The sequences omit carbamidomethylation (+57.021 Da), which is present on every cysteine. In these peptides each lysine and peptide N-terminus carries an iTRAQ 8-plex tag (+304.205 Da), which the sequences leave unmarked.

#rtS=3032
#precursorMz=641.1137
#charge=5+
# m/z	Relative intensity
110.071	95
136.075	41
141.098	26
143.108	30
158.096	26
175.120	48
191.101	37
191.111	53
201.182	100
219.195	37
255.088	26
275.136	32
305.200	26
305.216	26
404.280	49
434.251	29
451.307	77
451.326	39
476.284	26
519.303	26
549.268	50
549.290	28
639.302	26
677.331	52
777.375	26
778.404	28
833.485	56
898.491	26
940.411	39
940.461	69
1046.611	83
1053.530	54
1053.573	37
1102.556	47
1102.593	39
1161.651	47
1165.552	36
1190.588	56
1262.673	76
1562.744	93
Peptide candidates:
  VDEEYIHSVADFMVTN(deam)GRPLFTTVR	fairly confident
Molecular formula: C136[13C]7H221N36[15N]O44S; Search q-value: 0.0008; Order not fixed by the main ion series: V9-D11, F12-V14, G17-R18, P19-F21, T22-V24
Marked peaks: 110.071 [Imm-H]; 136.075 [Imm-Y]; 158.096 [y(1)-NH3]; 175.120 [y(1)]; 305.216 [whole tag]; 404.280 [b(1)]; 476.284 [y(4)]; 519.303 [b(2)]; 639.302 [b(8)++]; 777.375 [b(4)]; 833.485 [y(7)]; 940.461 [b(5)]; 1046.611 [y(9)]; 1053.530 [b(6)]; 1161.651 [y(10)]; 1190.588 [b(7)]; 1262.673 [y(11)]; 1562.744 [b(11)]

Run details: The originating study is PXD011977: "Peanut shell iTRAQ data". The sample material stems from Arachis hypogaea. Conditions of this sample: run type: fraction series; material: shell; extract: high-pH reversed-phase peptide fraction; itraq channels: mixed treatment conditions. Enzymatic digestion was performed using trypsin. Instrument for these spectra: TripleTOF 5600.